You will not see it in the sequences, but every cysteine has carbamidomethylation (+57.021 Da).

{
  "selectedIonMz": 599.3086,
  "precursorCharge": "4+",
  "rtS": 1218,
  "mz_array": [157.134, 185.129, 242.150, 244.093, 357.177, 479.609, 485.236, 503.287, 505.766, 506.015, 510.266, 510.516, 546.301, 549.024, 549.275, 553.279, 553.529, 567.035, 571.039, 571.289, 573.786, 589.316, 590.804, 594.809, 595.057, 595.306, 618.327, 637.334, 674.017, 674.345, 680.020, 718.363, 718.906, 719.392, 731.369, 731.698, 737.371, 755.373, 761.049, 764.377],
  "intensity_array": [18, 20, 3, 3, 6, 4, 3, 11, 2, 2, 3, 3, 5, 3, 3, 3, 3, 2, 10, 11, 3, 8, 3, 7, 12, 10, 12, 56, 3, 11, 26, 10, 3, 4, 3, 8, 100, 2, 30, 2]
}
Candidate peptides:
1) LAGDQGSEEAPQRPPASSATLRR: 90%
Molecular formula: C98H164N34O36
Calculated mass: 2393.2047 Da
Mass error: +0.2 ppm
Bonds covered: 10 of 22
Ion assignments:
| m/z | ion |
|---|---|
| 157.134 | a2 |
| 185.129 | b2 |
| 242.150 | b3 |
| 244.093 | internal-DQ |
| 357.177 | b4 |
| 479.609 | y13+++ |
| 485.236 | b5 |
| 503.287 | y14+++ |
| 546.301 | y15+++ |
| 553.279 | y21++++ |
| 553.529 | y21++++ iso1 |
| 571.039 | y22++++ |
| 571.289 | y22++++ iso1 |
| 589.316 | y16+++ |
| 594.809 | precursor-H2O++++ |
| 595.057 | precursor-NH3++++ |
| 595.306 | precursor-NH3++++ iso1 |
| 618.327 | y17+++ |
| 637.334 | y18+++ |
| 680.020 | y19+++ |
| 718.363 | y20+++ |
| 718.906 | y13++ |
| 737.371 | y21+++ |
| 761.049 | y22+++ |

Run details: Recorded for this sample: run type: standard. Fragmentation technique: HCD. Sample: chemically synthesised peptides.